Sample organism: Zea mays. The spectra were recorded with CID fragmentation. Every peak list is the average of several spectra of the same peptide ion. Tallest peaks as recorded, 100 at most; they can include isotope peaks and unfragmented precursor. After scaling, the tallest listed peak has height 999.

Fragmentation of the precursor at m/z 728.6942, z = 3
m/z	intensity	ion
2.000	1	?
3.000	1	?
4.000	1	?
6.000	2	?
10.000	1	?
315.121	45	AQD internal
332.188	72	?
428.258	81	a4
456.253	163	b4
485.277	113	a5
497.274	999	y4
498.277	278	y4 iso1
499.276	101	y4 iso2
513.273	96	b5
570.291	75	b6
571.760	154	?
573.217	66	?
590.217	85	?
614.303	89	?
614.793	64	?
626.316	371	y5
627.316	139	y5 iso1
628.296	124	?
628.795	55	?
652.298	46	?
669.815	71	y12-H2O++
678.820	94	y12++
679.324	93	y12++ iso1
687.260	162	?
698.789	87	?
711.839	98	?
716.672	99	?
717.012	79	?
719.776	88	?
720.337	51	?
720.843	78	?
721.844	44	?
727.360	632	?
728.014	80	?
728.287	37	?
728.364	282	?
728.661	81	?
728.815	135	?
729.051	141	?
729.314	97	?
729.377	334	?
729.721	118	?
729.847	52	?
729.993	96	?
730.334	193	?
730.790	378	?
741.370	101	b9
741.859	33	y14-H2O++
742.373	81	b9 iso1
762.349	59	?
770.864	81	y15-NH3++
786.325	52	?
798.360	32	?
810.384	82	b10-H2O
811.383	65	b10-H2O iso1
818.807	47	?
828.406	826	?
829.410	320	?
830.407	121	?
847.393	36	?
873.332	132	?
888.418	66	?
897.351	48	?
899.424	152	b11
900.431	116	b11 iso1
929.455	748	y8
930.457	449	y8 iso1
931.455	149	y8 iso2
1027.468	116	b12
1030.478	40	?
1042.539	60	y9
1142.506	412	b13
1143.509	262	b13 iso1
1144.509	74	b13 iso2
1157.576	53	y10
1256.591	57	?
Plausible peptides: {"IGVWGGGGGSAQDITTTEPPQR": "near certain"}
PTMs: none | Chemical formula: C93H146N28O33 | Calculated mass: 2183.0607 Da | Order taken from the database: I1-W4, P19-R22